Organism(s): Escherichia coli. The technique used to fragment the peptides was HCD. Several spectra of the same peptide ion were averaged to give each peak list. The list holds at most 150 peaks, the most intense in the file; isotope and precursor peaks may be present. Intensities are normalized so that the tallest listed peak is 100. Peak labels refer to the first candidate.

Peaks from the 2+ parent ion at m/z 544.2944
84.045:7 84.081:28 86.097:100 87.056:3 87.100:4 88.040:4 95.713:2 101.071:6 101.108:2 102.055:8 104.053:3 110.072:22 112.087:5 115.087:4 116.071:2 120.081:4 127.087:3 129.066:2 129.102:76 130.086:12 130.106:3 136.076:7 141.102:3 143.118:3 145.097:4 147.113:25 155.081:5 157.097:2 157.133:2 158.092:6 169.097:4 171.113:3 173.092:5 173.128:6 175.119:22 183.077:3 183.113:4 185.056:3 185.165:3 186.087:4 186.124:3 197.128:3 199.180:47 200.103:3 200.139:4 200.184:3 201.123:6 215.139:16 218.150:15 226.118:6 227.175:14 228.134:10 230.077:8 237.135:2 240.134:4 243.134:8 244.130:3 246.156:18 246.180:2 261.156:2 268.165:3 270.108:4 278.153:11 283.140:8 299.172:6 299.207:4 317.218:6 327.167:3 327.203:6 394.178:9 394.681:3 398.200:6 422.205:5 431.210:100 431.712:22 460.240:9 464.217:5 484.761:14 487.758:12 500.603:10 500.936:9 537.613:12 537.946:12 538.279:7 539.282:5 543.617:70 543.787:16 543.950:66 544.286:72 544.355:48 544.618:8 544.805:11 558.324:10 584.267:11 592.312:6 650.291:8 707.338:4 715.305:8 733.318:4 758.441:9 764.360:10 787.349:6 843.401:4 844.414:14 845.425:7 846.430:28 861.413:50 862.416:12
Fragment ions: y1 +K at 147.113 | y2 +M at 278.153 | y4 +GE at 464.217 | y5 +K at 592.312 | y6 +D at 707.338 | y7 +G at 764.360 | y8 +P at 861.413 | y8 2+ at 431.210 | b2 +IL at 227.175 | y1-H2O at 129.102 | y1-NH3 at 130.086 | y8-H2O at 843.401 | y8-H2O 2+ at 422.205 | a2 at 199.180 | precursor 2+ at 544.286 | internal-PG-CO at 127.087 | internal-PG at 155.081 | internal-KG at 186.124 | internal-DK at 244.130 | internal-LPG at 268.165 | internal-PGD at 270.108 | internal-PGDK at 398.200 | internal-PGDKGE at 584.267 | immonium E-H2O at 84.045 | immonium K-NH3 at 84.081 | immonium L/I at 86.097 | immonium D at 88.040 | immonium K at 101.108 | immonium E at 102.055 | immonium M at 104.053 | immonium L/I 13C at 87.100 | y1-H2O 13C at 130.106 | a2 13C at 200.184 | y8 2+ 13C at 431.712 | y8 13C at 862.416
Top hit: ILPGDKGEMK (0.99)
Modified residues: none
Formula: C47H82N12O15S
Calculated mass: 1086.5743 Da
Intensity explained: 49%
Cleavages seen: 7 of 9
From protein: Lipophilic envelope-spanning tunnel protein B (letB, P76272)
Species: Escherichia coli
Residues the ladder does not order: G7-E8